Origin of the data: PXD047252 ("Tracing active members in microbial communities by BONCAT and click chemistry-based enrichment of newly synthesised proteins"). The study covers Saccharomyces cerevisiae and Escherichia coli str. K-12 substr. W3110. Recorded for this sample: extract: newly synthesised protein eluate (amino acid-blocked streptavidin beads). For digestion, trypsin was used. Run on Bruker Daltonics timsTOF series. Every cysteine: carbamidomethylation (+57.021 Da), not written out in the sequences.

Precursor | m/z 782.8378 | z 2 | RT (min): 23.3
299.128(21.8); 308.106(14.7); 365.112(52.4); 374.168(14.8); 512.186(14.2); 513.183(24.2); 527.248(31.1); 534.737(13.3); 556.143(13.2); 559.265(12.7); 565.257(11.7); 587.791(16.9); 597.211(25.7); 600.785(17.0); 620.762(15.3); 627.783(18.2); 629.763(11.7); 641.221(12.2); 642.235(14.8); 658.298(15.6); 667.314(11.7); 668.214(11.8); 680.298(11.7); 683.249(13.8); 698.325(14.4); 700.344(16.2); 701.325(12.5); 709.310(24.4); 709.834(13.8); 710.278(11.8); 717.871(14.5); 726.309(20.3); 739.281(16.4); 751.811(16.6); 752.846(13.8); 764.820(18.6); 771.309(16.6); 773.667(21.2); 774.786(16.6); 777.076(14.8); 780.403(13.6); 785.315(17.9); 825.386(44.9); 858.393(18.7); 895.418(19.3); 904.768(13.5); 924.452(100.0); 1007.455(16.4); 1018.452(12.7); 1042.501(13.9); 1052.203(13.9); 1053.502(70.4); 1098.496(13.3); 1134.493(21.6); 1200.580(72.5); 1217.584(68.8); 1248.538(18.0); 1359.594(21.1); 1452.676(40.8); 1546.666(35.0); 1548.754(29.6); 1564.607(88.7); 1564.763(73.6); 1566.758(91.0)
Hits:
  TGSAGGTGHVVEFCGE (0.99)
Formula: C64H97N19O25S | Theoretical neutral mass: 1563.6624 Da | Precursor mass error: -0.8 ppm | Matched intensity: 33% | Backbone bonds with an ion: 9 of 15 | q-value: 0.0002 | Protein match: 3-isopropylmalate dehydratase large subunit (leuC, Q8XA00) | Taxon: Escherichia coli | Observed mass: 1563.661 Da
What each peak is:
299.128(21.8) ?; 308.106(14.7) ?; 365.112(52.4) y(3)+; 374.168(14.8) b(5)+; 512.186(14.2) y(4)+; 513.183(24.2) ?; 527.248(31.1) b(12)++; 534.737(13.3) ?; 556.143(13.2) ?; 559.265(12.7) ?; 565.257(11.7) ?; 587.791(16.9) ?; 597.211(25.7) ?; 600.785(17.0) b(13)++; 620.762(15.3) ?; 627.783(18.2) ?; 629.763(11.7) ?; 641.221(12.2) y(5)+; 642.235(14.8) ?; 658.298(15.6) ?; 667.314(11.7) ?; 668.214(11.8) ?; 680.298(11.7) ?; 683.249(13.8) ?; 698.325(14.4) a(9)+; 700.344(16.2) ?; 701.325(12.5) ?; 709.310(24.4) b(15)++; 709.834(13.8) ?; 710.278(11.8) ?; 717.871(14.5) ?; 726.309(20.3) b(9)+; 739.281(16.4) ?; 751.811(16.6) ?; 752.846(13.8) ?; 764.820(18.6) ?; 771.309(16.6) ?; 773.667(21.2) ?; 774.786(16.6) ?; 777.076(14.8) ?; 780.403(13.6) ?; 785.315(17.9) ?; 825.386(44.9) b(10)+; 858.393(18.7) ?; 895.418(19.3) ?; 904.768(13.5) ?; 924.452(100.0) b(11)+; 1007.455(16.4) ?; 1018.452(12.7) ?; 1042.501(13.9) ?; 1052.203(13.9) ?; 1053.502(70.4) b(12)+; 1098.496(13.3) ?; 1134.493(21.6) y(10)+; 1200.580(72.5) b(13)+; 1217.584(68.8) ?; 1248.538(18.0) y(12)+; 1359.594(21.1) ?; 1452.676(40.8) ?; 1546.666(35.0) ?; 1548.754(29.6) ?; 1564.607(88.7) ?; 1564.763(73.6) ?; 1566.758(91.0) ?